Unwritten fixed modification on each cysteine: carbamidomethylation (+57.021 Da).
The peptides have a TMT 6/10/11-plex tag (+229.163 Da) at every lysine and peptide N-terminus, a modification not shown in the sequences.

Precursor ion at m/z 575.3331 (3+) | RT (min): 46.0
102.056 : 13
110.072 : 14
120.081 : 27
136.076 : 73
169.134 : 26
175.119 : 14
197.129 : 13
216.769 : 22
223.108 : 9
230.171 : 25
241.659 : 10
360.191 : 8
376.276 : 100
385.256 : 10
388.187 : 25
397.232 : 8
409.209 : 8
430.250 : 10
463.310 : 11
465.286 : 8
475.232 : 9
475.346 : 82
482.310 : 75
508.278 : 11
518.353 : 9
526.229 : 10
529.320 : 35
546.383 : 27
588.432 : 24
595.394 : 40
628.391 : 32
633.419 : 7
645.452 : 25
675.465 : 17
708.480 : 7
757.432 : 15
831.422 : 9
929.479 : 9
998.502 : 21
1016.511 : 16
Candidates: {"EAVVEGDSILPPLR": "almost certain, 99%"}
Modifications: only the fixed ones | Molecular formula: C74[13C]4H131N18[15N]O24 | Theoretical neutral mass: 1722.9719 Da | Precursor mass error: +3.2 ppm | Intensity explained: 37% | Cleavages seen: 10 of 13 | Organism: Rattus norvegicus
Peak labels: 102.06 is imm. E, 175.12 is y_1, 230.17 is tag ion, 241.66 is y_4^2, 385.26 is y_3, 430.25 is b_2, 465.29 is y_4-NH3, 482.31 is y_4, 529.32 is b_3, 595.39 is y_5, 628.39 is b_4, 708.48 is y_6, 757.43 is b_5, 929.48 is b_7, 998.50 is b_8-H2O, 1016.51 is b_8

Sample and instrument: Source species: Rattus norvegicus. Experimental condition: material: adenohypophysis; multiplexed conditions: negative control and GnRH (gonadorelin) treated. The protease here was trypsin. Acquired on Q Exactive HF with HCD.